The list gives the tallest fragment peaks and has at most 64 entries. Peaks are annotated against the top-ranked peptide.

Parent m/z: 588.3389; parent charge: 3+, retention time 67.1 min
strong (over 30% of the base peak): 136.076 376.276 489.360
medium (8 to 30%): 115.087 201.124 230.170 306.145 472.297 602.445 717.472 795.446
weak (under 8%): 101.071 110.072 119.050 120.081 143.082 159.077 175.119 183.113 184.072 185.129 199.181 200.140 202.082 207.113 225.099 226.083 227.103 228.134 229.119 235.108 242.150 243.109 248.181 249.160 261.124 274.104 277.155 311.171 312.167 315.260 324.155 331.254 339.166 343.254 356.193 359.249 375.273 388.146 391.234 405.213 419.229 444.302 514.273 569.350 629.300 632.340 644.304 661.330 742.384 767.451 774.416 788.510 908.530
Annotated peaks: y1+ 376.276, y2+ 489.360, y3+ 602.445, y4+ 717.472, y5+ 788.510, b2+ 143.082, b3+ 306.145, b4+ 419.229, b6+ 661.330, b7+ 774.416, y1-NH3+ 359.249, b6-NH3+ 644.304, a2+ 115.087, a4+ 391.234, internal-SA 159.077, internal-NS-H2O 184.072, internal-NL-CO 200.140, internal-DL-CO 201.124, internal-NS 202.082, internal-AY-CO 207.113, internal-NL 228.134, internal-DL 229.119, internal-AY 235.108, internal-LQ 242.150, internal-QN 243.109, internal-YL-CO 249.160, internal-SAD 274.104, internal-YL 277.155, internal-LQN 356.193, internal-NSAD 388.146, internal-YLQ 405.213, Imm-Q 101.071, Imm-Y 136.076, tag ion 230.170
Leading candidate: AAYLQNLNSADLLK(+229.16) [confident, 99%]
Modifications: a TMT 6/10/11-plex tag on K14
Formula: C76[13C]4H132N19[15N]O24
Theoretical neutral mass: 1761.9828 Da
Precursor mass error: +6.8 ppm
Matched intensity: 77%
Cleavages seen: 10 of 13
From protein: Myosin-1 (Myh1, Q5SX40)

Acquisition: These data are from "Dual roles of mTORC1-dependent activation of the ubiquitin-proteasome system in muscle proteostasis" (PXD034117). Species of origin: Mus musculus. The sample: material: skeletal muscle. Enzyme used for proteolysis: trypsin. The instrument was Q Exactive HF.